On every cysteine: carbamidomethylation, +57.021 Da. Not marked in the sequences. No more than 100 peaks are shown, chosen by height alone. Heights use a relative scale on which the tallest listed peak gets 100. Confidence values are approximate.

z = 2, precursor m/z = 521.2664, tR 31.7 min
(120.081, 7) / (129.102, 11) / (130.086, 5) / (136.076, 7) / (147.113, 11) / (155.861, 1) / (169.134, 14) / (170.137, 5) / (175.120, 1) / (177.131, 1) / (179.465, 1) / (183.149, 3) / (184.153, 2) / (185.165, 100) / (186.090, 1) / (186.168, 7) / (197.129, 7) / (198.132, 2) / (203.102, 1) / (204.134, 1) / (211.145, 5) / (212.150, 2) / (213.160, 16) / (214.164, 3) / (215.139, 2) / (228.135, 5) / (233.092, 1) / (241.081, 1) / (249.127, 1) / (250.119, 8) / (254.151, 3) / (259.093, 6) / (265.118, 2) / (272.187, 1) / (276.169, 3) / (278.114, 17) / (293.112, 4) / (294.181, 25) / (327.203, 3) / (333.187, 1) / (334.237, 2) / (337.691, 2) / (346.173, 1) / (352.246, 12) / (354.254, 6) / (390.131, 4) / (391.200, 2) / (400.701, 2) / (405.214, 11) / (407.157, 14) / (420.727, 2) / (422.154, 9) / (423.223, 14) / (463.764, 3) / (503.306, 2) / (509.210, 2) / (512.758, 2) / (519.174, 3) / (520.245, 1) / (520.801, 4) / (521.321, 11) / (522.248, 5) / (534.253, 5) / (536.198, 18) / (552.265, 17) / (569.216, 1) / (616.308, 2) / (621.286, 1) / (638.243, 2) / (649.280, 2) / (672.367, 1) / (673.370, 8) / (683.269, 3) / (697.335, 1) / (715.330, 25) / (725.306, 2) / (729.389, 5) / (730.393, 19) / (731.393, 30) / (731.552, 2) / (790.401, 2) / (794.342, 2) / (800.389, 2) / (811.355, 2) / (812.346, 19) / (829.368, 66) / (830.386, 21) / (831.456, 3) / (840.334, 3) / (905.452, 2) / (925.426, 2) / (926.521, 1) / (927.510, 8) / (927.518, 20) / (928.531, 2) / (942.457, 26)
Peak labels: 120.081 -> Imm-F, 129.102 -> y1-H2O, 130.086 -> y1-NH3, 136.076 -> Imm-Y, 147.113 -> y1, 185.165 -> a2, 186.168 -> a2 13C, 213.160 -> b2, 214.164 -> b2 13C, 228.135 -> int(IN), 241.081 -> int(EE-H2O), 250.119 -> int(NY-CO), 259.093 -> int(EE), 265.118 -> int(YE-CO), 276.169 -> y2-H2O, 278.114 -> int(NY), 293.112 -> int(YE), 294.181 -> y2, 327.203 -> b3, 391.200 -> int(INY), 405.214 -> y3-H2O, 407.157 -> int(NYE), 422.154 -> int(YEE), 423.223 -> y3, 512.758 -> parent-NH3++, 534.253 -> y4-H2O, 536.198 -> int(NYEE), 552.265 -> y4, 715.330 -> y5, 811.355 -> y6-H2O, 812.346 -> y6-NH3, 829.368 -> y6, 925.426 -> y7-NH3, 942.457 -> y7
First choice: VINYEEFK
Chance of being right: 99%
Mass error: +0.4 ppm
Share of listed intensity explained: 64%
Backbone bonds with an ion: 7 of 7
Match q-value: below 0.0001
Source protein: Tubulin polymerization-promoting protein family member 3 (TPPP3, Q9BW30)
Location: 69-76
Organism: Homo sapiens
Order not fixed by the main ion series: none

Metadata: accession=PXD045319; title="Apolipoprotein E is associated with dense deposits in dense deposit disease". Taxon: Homo sapiens. Digestion protease: trypsin.